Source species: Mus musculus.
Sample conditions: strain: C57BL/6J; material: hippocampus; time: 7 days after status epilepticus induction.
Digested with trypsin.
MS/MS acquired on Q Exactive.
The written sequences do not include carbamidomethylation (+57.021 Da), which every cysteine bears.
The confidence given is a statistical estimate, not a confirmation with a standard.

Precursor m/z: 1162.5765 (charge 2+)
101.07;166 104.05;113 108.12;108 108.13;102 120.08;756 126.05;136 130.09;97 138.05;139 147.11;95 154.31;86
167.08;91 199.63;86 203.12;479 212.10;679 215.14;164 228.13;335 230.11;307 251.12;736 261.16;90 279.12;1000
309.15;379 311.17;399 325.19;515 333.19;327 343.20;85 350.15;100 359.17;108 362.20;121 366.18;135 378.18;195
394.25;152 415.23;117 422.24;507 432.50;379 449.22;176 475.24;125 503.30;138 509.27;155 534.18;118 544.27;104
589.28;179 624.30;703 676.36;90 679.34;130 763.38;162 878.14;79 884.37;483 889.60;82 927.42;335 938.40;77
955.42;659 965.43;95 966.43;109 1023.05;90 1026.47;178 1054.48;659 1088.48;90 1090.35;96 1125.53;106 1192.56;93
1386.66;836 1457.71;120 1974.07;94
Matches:
1) FMVQTIFAPPNISDMEAVWK | 99%
Elemental formula: C108H162N24O29S2 | Intensity explained: 50% | Backbone bonds with an ion: 10 of 19 | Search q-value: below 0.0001 | Species: Mus musculus | Precursor neutral mass: 2323.138 Da | Residues whose order the peaks leave open: F1-M2, Q4-F7, N11-I12, S13-D14, M15-E16, A17-V18
Annotated peaks: immonium Q at 101.07, immonium M at 104.05, immonium F at 120.08, y1-NH3 at 130.09, y1 at 147.11, a2 at 251.12, b2 at 279.12, internal PPN at 309.15, internal PNI at 325.19, y2 at 333.19, internal QTI at 343.20, internal MVQ at 359.17, b3 at 378.18, y3-NH3 at 415.23, internal PPNI at 422.24, y4 at 503.30, internal PPNIS at 509.27, b5-H2O at 589.28, internal PPNISD at 624.30, y6 at 763.38, y8 at 965.43, y8 iso1 at 966.43, y10 at 1192.56, y12 at 1386.66, y13 at 1457.71